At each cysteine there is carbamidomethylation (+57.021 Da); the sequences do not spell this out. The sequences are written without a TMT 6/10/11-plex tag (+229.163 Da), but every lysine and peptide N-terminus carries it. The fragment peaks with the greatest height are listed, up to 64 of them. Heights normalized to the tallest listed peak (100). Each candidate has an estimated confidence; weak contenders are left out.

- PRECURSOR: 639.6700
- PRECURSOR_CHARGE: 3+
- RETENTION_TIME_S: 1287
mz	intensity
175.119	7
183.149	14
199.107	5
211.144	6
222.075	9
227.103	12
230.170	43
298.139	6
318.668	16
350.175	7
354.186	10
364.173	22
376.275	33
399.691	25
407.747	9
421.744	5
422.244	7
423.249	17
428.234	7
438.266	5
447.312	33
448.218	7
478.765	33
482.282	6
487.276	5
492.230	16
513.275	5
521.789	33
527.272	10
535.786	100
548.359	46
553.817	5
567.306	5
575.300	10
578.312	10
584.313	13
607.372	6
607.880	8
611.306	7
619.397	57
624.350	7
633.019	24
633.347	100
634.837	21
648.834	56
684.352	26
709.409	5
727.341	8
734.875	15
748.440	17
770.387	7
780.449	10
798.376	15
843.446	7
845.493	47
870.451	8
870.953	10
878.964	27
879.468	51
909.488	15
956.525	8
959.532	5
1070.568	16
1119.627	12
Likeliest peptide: AHECAPIEANLAHVR [0.90]
Molecular formula: C79[13C]4H134N25[15N]O24S
Calculated monoisotopic mass: 1915.9890 Da
Precursor error: -0.4 ppm
Bond coverage: 10 of 14
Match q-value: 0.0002
Organism: Oceanidesulfovibrio marinus
Neutral mass: 1915.988 Da
Stretches of unproven order: A1-H2, N10-L11, A12-V14
Annotated peaks:
175.119	y1
230.170	cleaved tag
364.173	b4 2+
399.691	b5 2+
438.266	b2
448.218	b6 2+
482.282	y4
567.306	b3
709.409	y6
727.341	b4
780.449	y7
798.376	b5
909.488	y8
1119.627	y10

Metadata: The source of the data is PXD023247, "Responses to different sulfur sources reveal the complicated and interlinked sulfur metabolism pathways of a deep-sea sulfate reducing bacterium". The sample was taken from Oceanidesulfovibrio marinus. Sample conditions: run type: fraction series; strain: CS1; material: cells. The peptides result from digestion with trypsin. Instrument used: Q Exactive Plus. Fragmentation used: HCD.